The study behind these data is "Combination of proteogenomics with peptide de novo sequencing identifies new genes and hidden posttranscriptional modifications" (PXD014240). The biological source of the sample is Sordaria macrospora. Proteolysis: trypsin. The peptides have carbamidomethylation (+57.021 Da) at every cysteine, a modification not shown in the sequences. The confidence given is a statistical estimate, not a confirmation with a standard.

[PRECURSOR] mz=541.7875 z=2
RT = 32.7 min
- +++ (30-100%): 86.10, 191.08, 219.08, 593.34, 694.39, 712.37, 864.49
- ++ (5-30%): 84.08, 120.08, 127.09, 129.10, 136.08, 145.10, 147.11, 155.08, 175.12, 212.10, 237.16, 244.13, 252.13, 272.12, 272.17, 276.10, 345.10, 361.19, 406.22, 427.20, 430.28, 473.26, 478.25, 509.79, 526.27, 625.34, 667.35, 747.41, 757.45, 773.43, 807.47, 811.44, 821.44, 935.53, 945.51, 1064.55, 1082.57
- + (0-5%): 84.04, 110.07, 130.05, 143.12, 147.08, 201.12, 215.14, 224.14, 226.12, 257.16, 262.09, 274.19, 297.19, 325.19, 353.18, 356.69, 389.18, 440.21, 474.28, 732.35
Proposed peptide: M[Oxidation]AGITYGVVR 0.99
PTMs: oxidation on M1 | Share of listed intensity explained: 60% | Bonds covered: 8 of 9 | From protein: Flavin reductase like domain-containing protein (SMACR_05303, A0A8S8ZZ50) | Residues: 283-292 | Organism: Sordaria macrospora | Precursor neutral mass: 1081.560 Da | Order not fixed by the main ion series: G7-V8
Ions assigned: 86.10 = imm L/I | 136.08 = imm Y | 155.08 = b2-CH4SO+ | 175.12 = y1+ | 191.08 = a2+ | 212.10 = b3-CH4SO+ | 215.14 = int(IT) | 219.08 = b2+ | 257.16 = y2-NH3+ | 274.19 = y2+ | 276.10 = b3+ | 325.19 = b4-CH4SO+ | 361.19 = a4+ | 389.18 = b4+ | 430.28 = y4+ | 509.79 = parent-CH4SO++ | 593.34 = y5+ | 694.39 = y6+ | 807.47 = y7+ | 864.49 = y8+ | 935.53 = y9+ | 1082.57 = parent+